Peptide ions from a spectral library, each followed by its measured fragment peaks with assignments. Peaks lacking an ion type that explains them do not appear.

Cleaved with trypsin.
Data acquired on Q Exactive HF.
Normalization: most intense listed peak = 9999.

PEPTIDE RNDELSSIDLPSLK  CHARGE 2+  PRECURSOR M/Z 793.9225
129.102  5517 (y(1)-H2O)
130.086  2588 (y(1)-NH3)
147.112  4379 (y(1))
260.197  2236 (y(2))
280.165  1715 (int LPS-H2O)
298.176  1349 (int LPS)
347.230  1030 (y(3))
386.177  1629 (b(3))
426.269  1437 (y(4)-H2O)
444.282  4948 (y(4))
557.366  1930 (y(5))
802.365  1631 (b(7))
1030.476  9999 (b(9))
1143.554  2424 (b(10))
Match confidence: 0.99

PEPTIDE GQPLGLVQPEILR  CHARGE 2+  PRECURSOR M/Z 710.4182
169.060  5394 (b(2)-NH3)
175.120  2819 (y(1))
186.087  8586 (b(2))
268.164  7311 (int PLG)
283.140  3578 (b(3))
381.248  3089 (int PLGL)
627.382  8352 (y(5))
755.443  5336 (y(6))
854.503  7696 (y(7))
1024.613  9999 (y(9))
1234.760  5092 (y(11))
Match confidence: 0.99

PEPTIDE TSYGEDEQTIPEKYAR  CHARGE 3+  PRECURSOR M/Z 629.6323
136.076  9999 (Y immonium)
161.092  3222 (a(2))
175.119  2357 (y(1))
189.087  1167 (b(2))
199.107  690 (int PE-CO)
215.139  1091 (int TI)
227.103  1760 (int PE)
245.075  918 (int ED)
246.154  680 (y(2))
409.222  876 (y(3))
537.314  1824 (y(4))
763.411  9516 (y(6))
876.496  1163 (y(7))
977.534  1940 (y(8))
Match confidence: 0.99